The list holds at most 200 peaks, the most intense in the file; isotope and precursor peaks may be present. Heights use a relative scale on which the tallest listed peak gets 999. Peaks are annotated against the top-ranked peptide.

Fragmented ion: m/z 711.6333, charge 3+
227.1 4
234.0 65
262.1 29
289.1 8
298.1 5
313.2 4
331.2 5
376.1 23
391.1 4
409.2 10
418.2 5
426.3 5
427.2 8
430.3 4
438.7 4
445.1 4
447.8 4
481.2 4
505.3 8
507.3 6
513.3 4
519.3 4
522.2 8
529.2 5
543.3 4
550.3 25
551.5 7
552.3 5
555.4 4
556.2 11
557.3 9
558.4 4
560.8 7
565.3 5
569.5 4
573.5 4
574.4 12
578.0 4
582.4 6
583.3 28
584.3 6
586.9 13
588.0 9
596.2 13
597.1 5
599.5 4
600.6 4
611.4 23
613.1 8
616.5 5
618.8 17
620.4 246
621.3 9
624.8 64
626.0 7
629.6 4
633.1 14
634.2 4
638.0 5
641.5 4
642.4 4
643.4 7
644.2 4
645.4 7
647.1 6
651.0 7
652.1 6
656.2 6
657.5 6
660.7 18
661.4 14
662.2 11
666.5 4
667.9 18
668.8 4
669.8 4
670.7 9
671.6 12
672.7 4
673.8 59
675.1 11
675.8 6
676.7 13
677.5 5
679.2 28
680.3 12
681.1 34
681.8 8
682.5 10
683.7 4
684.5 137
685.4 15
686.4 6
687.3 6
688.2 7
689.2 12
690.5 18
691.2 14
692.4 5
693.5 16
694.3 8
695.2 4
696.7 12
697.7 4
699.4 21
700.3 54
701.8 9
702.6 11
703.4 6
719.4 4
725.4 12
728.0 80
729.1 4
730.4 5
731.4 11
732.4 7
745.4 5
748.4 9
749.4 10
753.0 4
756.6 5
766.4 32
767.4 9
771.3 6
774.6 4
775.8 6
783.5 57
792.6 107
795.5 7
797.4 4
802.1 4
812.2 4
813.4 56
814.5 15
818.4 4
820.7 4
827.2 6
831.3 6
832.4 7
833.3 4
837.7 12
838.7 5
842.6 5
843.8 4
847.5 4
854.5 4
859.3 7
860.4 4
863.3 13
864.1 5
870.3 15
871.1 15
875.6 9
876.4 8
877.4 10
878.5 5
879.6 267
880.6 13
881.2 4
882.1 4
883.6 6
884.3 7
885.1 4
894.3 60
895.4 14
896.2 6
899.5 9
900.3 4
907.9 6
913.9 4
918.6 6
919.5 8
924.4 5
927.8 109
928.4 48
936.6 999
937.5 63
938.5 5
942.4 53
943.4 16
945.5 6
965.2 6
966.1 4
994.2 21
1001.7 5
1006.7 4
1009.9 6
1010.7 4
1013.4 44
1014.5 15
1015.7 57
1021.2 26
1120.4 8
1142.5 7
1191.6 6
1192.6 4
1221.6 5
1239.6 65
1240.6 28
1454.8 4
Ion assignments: 936.6 = y15²⁺ or b15²⁺, 879.6 = y14²⁺, 620.4 = y10²⁺, 684.5 = y11²⁺, 792.6 = y13²⁺, 728.0 = y12²⁺, 234.0 = a2, 1239.6 = y10, 894.3 = b7, 673.8 = y16³⁺, 783.5 = y13-H2O²⁺, 813.4 = y6, 942.4 = y7, 1013.4 = y8, 766.4 = b6, 583.3 = y4, 679.2 = b5, 1240.6 = y10 M+1, 550.3 = b4, 376.1 = b3, 611.4 = y10-H2O²⁺, 994.2 = b16²⁺, 943.4 = y7 M+1, 1014.5 = y8 M+1, 814.5 = y6 M+1, 895.4 = b7 M+1, 680.3 = b5 M+1, 767.4 = b6 M+1, 584.3 = y4 M+1
Sequence: [+57.0215]-GFNC[+71.0371]ESKPEAEETC[+71.0371]FDK (70%)
Observed mass: 2131.878 Da

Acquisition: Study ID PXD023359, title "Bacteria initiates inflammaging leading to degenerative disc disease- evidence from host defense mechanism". The sample was prepared from Homo sapiens. Conditions of this sample: clinical group: degenerated disc. The protease here was trypsin. The spectra come from LTQ Orbitrap Velos, and fragmentation was by CID. The fragment scans are low resolution (about ±0.5 m/z).